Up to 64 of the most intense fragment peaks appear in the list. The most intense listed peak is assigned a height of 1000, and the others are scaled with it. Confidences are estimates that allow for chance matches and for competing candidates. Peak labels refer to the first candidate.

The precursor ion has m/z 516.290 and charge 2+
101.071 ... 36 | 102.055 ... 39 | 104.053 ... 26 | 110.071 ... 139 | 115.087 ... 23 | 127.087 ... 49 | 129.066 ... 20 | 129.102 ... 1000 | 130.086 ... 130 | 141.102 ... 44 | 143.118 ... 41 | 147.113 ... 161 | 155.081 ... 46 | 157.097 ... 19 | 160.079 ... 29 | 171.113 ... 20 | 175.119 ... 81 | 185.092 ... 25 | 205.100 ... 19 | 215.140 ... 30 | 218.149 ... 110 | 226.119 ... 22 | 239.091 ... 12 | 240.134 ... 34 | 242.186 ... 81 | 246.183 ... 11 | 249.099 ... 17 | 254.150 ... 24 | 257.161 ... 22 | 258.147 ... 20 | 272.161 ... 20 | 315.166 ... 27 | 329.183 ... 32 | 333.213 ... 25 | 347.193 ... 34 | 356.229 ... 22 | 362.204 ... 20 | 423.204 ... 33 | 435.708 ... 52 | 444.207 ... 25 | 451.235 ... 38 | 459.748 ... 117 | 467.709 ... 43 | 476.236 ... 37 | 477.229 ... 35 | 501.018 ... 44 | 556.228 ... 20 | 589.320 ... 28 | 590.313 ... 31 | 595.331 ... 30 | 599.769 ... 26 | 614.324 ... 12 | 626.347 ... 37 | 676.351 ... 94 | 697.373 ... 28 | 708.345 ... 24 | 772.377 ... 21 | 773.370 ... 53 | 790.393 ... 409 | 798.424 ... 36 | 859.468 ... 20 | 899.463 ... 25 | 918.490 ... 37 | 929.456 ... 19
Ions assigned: 147.113 is y1, 218.149 is y2, 347.193 is y3, 476.236 is y4, 589.320 is y5, 676.351 is y6, 790.393 is y7, 918.490 is y8, 459.748 is y8^2+, 242.186 is b2, 356.229 is b3, 129.102 is y1-18, 130.086 is y1-17, 329.183 is y3-18, 772.377 is y7-18, 773.370 is y7-17, 451.235 is y8-17^2+, 315.166 is internal NSL, 444.207 is internal NSLE, 102.055 is E immonium
Proposed peptide: LKNSLEEAK
How sure: firm
Elemental formula: C44H78N12O16 | Calculated monoisotopic mass: 1030.5659 Da | Bond coverage: 8 of 8 | Source protein: Polyamine-modulated factor 1-binding protein 1 (PMFBP1, Q8TBY8) | Protein positions: 468-476 | Organism: Homo sapiens | Order not fixed by the main ion series: none

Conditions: Source organism: Homo sapiens. Conditions of this sample: material: ejaculated spermatozoa. The protease here was trypsin. Acquired with HCD fragmentation.